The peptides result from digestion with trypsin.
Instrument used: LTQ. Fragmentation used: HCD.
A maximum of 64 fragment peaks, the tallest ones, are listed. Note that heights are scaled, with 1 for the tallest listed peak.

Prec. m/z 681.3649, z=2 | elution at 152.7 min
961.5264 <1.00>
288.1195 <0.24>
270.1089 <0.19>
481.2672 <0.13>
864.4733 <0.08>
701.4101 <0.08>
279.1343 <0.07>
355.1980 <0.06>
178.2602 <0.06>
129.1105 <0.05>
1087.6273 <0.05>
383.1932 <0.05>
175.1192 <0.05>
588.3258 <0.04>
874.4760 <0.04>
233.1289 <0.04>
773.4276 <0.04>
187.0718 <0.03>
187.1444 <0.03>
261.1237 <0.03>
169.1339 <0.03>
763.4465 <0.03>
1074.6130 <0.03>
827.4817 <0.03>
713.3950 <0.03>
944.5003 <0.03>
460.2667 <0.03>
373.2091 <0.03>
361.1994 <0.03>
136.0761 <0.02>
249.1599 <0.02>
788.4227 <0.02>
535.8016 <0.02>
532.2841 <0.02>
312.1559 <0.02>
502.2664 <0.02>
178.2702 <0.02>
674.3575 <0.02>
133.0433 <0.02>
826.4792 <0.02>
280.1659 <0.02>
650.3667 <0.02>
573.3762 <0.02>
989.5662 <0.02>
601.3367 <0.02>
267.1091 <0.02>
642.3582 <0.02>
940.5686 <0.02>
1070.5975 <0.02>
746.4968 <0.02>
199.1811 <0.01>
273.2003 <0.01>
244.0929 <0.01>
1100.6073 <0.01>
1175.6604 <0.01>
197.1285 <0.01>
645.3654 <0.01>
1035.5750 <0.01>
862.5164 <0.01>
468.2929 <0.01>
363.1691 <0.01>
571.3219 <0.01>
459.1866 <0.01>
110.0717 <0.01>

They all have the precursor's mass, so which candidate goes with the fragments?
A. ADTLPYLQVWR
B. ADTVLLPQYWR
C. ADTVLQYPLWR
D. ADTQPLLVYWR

Best fit: A

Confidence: very strong, 99%
Interpreted peaks:
136.0761  immonium Y
175.1192  y1
187.0718  b2
233.1289  int PY-CO
261.1237  int PY
270.1089  b3-H2O
288.1195  b3
361.1994  y2
383.1932  b4-H2O
460.2667  y3
481.2672  y7++
502.2664  int PYLQ
588.3258  y4
601.3367  int PYLQV
701.4101  y5
864.4733  y6
944.5003  y7-NH3
961.5264  y7
1074.6130  y8
1175.6604  y9